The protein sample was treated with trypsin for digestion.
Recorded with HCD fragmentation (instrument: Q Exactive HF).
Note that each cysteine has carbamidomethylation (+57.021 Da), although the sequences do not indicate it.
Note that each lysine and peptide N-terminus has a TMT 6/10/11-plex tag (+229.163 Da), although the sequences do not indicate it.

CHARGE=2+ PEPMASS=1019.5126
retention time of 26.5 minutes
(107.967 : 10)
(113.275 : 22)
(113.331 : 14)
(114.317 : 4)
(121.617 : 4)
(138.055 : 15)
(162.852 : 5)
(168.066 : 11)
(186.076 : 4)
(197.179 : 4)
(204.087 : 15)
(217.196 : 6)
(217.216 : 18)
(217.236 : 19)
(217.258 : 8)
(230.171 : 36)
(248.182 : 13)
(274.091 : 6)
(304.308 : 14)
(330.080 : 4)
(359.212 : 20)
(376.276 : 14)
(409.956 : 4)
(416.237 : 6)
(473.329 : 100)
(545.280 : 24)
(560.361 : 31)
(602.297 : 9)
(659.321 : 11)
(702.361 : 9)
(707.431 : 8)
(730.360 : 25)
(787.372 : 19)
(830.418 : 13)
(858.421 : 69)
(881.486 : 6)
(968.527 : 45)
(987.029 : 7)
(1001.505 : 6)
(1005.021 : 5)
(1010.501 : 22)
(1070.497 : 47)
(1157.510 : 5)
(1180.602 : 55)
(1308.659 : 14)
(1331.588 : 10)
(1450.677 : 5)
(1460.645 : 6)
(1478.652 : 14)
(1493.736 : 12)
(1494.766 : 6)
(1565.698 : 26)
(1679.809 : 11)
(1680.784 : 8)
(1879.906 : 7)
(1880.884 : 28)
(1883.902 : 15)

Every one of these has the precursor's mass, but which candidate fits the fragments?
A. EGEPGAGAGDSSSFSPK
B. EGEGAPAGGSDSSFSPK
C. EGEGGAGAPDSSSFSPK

Answer: C

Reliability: 0.99
What each peak is: 230.171 (whole tag); 359.212 (b1); 376.276 (y1); 416.237 (b2); 473.329 (y2); 545.280 (b3); 560.361 (y3); 602.297 (b4); 659.321 (b5); 702.361 (a6); 707.431 (y4); 730.360 (b6); 787.372 (b7); 830.418 (a8); 858.421 (b8); 881.486 (y6); 968.527 (y7); 1010.501 (precursor-H2O(2+)); 1070.497 (b10); 1157.510 (b11); 1180.602 (y9); 1308.659 (y11); 1331.588 (b13); 1460.645 (b14-H2O); 1478.652 (b14); 1493.736 (y14); 1565.698 (b15); 1679.809 (y16)